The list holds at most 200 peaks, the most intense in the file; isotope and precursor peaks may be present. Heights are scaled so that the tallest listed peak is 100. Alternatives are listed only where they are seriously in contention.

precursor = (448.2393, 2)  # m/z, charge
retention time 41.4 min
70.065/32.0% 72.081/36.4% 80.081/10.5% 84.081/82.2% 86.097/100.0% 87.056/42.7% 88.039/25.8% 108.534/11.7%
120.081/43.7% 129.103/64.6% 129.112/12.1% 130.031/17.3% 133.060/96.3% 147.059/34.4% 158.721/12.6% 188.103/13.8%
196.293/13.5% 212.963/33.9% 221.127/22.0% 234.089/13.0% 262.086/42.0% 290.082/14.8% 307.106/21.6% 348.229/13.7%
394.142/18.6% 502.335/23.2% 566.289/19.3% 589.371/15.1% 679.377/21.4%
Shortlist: {"KLFLSC[Propionamide]N": 0.90}
Modifications: propionamide on C6 | Elemental formula: C40H66N10O11S | Calculated monoisotopic mass: 894.4633 Da | Precursor mass error: +0.8 ppm | Matched intensity: 50% | Bond coverage: 3 of 6 | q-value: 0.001 | Peptide ends: one end was not made by the enzyme | Residues the ladder does not order: K1-L4
Interpreted peaks: y1 (133.060), y2 (307.106), y3 (394.142), b4 (502.335), b5 (589.371), y2-NH3 (290.082), imm. K-NH3 (84.081), imm. L/I (86.097), imm. N (87.056), imm. F (120.081)

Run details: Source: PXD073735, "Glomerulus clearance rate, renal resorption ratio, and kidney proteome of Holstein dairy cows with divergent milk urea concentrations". Origin (species): Bos taurus. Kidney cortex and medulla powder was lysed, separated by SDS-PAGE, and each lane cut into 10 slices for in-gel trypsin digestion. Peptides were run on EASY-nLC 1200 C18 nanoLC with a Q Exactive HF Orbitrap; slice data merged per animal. Sample conditions: strain: German Holstein; material: kidney cortex and medulla; medium: total mixed ration, 15% crude protein. Proteolysis was carried out with trypsin. MS/MS acquired on Q Exactive HF.